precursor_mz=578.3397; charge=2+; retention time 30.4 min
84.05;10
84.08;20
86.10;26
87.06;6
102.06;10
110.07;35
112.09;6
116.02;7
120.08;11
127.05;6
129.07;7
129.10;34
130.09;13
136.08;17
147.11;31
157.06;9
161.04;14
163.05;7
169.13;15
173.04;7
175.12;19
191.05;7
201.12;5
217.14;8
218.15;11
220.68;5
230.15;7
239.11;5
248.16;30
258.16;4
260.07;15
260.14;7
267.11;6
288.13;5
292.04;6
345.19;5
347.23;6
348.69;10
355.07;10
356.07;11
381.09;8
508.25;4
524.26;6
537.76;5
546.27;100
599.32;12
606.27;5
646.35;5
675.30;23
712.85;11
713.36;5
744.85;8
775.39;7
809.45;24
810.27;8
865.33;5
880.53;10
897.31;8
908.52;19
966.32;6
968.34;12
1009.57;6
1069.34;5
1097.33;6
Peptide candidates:
1. RLEEAPLVTK (strong, 85%)
2. anything else (very weak, 15%)
Molecular formula: C51H90N14O16
Calculated mass: 1154.6659 Da
Share of listed intensity explained: 35%
Bond coverage: 5 of 9
Residues whose order the peaks leave open: R1-A5
Peak identities:
mz,ion
129.10,y1-H2O
147.11,y1
248.16,y2
86.10,L/I immonium
809.45,b7
84.08,K-NH3 immonium
908.52,b8
130.09,y1-NH3
599.32,b5
880.53,a8
84.05,E-H2O immonium
102.06,E immonium
348.69,b6++
230.15,y2-H2O
347.23,y3
112.09,R-NH3 immonium
1009.57,b9

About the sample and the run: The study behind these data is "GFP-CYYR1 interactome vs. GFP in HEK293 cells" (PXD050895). Biological source: Homo sapiens. Sample details: strain: HEK293; material: cell lysate; extract: GFP-Trap affinity pull-down. Protein digestion was performed with trypsin. The peptide ions were fragmented by HCD; the mass spectrometer was Q Exactive HF-X.